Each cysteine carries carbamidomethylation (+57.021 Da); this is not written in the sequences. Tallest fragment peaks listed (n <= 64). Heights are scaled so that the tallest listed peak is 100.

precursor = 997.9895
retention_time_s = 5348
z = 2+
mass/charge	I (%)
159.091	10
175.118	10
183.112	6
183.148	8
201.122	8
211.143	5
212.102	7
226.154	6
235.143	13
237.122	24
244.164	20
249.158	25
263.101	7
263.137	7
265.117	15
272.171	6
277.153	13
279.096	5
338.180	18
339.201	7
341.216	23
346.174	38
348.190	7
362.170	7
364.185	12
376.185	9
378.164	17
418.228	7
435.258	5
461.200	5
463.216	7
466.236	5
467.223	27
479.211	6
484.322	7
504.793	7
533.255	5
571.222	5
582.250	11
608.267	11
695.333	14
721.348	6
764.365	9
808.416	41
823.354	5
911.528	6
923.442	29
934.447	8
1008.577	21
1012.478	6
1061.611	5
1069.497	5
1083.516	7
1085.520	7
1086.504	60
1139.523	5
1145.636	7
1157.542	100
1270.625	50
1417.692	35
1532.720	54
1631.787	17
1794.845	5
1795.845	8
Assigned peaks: y1 +R (175.12), y2 +Y (338.18), y3 +Q(+0.98) (467.22), y4 +D (582.25), y5 +L (695.33), y6 +I (808.42), y7 +D (923.44), y8 +Y (1086.50), y9 +A (1157.54), y10 +L (1270.63), y11 +F (1417.69), y12 +D (1532.72), y13 +V (1631.79), y14 +Y (1794.85), b2 +VT (201.12), b3 +Y (364.19), y9-H2O (1139.52), b2-H2O (183.11), b3-H2O (346.17), internal YV-CO (235.14), internal TY-CO (237.12), internal DF (263.10), internal YV (263.14), internal TY (265.12), internal YD (279.10), internal LAY (348.19), internal VDF (362.17), internal DFL (376.19), internal YVD (378.16), internal LAYD (463.22), internal TYVD (479.21), y14 13C (1795.85)
Proposed sequence: VTYVDFLAYDILDQ(+0.98)YR, probability 0.99
Mods: deamidation on Q14
Elemental formula: C94H135N19O29
Theoretical neutral mass: 1993.9673 Da
Mass error: -1.4 ppm
Intensity explained: 71%
Residues whose order the peaks leave open: V1-T2

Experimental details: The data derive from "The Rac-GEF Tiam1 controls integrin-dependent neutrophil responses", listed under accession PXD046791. The sample material stems from Mus musculus. The sample was digested using trypsin. The mass spectrometer used was Orbitrap Fusion Lumos, with HCD as the fragmentation method.